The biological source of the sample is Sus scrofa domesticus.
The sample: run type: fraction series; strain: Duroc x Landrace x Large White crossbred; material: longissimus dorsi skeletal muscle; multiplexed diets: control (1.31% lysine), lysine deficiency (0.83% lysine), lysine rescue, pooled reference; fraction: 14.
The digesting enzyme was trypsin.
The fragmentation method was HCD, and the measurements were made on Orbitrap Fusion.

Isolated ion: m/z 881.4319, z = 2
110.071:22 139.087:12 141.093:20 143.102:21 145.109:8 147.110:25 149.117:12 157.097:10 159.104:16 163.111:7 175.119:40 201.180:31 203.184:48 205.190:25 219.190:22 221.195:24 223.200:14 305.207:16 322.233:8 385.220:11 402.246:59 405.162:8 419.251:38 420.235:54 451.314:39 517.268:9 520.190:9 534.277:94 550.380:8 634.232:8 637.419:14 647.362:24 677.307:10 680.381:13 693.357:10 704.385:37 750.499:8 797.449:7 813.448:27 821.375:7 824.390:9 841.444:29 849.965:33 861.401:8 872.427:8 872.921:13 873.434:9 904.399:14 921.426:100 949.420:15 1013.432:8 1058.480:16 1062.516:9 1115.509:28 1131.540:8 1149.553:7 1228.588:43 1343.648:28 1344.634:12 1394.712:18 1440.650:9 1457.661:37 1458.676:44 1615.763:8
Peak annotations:
ion	m/z
y1 +R	175.12
y3 +NL	402.25
y4 +D	517.27
y5 +C[Carbamidomethyl]	677.31
y7 +PF	921.43
y8 +H	1058.48
y9 +G	1115.51
y10 +L	1228.59
b1 +[iTRAQ8plex]-N	419.25
b2 +D	534.28
b3 +L	647.36
b4 +G	704.39
b5 +H	841.44
y3-NH3	385.22
y7-NH3	904.40
b10-NH3	1457.66
a5	813.45
prec-H2O^2	872.43
prec-NH3^2	872.92
internal PFC[Carbamidomethyl]DN	634.23
imm H	110.07
b10-NH3 M+1	1458.68
Possible peptides:
#1 [iTRAQ8plex]-NDLGHPFC[Carbamidomethyl]DNLR, 99%
Formula: C68[13C]7H116N23[15N]O23S
Cleavages seen: 9 of 11
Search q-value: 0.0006
Order not shown by the fragments: P6-F7, N10-L11